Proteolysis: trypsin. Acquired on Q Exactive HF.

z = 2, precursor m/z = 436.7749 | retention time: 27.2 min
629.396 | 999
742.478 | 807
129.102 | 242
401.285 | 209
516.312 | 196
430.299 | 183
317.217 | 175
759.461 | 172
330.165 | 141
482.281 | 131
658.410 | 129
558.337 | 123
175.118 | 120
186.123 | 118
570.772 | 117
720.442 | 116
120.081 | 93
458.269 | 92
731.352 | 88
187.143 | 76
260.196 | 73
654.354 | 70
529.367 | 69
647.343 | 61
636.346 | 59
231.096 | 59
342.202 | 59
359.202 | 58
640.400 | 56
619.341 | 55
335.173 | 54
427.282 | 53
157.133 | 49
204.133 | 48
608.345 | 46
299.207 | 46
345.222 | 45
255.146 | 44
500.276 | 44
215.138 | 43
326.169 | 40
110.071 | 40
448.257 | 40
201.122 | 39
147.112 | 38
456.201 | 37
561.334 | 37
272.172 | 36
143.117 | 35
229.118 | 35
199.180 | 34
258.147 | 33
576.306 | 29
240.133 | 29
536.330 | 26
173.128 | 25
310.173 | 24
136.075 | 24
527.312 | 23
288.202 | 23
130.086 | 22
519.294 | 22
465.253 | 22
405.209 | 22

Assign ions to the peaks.
260.196 y2 +KL
317.217 y3 +G
430.299 y4 +L
529.367 y5 +V
658.410 y6 +E
759.461 y7 +T
215.138 b2 +IT
299.207 y3-H2O
640.400 y6-H2O
326.169 b3-H2O
187.143 a2

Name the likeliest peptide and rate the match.
ITEVLGKL
Conf.: 0.99
Close rivals: none close

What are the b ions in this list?
b2.